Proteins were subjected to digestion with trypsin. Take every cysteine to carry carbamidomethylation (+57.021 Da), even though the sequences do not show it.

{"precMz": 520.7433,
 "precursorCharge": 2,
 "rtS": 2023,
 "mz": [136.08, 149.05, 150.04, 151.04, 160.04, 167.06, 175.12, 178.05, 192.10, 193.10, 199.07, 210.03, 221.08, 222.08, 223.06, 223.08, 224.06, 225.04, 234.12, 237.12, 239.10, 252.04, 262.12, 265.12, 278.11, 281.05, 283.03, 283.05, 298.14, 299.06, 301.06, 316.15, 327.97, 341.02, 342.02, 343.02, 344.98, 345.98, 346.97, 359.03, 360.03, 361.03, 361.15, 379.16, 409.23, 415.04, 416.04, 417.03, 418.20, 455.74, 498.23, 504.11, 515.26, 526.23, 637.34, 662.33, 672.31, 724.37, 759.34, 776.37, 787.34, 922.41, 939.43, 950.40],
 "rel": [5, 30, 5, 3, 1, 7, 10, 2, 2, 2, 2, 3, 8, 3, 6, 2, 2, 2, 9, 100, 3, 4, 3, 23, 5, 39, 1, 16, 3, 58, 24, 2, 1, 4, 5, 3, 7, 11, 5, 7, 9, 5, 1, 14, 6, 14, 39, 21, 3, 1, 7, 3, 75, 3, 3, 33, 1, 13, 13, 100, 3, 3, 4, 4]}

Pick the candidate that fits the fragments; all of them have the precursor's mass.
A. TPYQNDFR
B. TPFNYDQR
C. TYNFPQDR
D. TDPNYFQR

C

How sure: 0.99
Peaks accounted for: y1 = 175.12, y3 = 418.20, y4 = 515.26, y5 = 662.33, y6 = 776.37, y7 = 939.43, b2 = 265.12, b3 = 379.16, b4 = 526.23, y4-NH3 = 498.23, y6-NH3 = 759.34, y7-NH3 = 922.41, b3-H2O = 361.15, a2 = 237.12, int NF-CO = 234.12, int NF = 262.12, int YN = 278.11, Y immonium = 136.08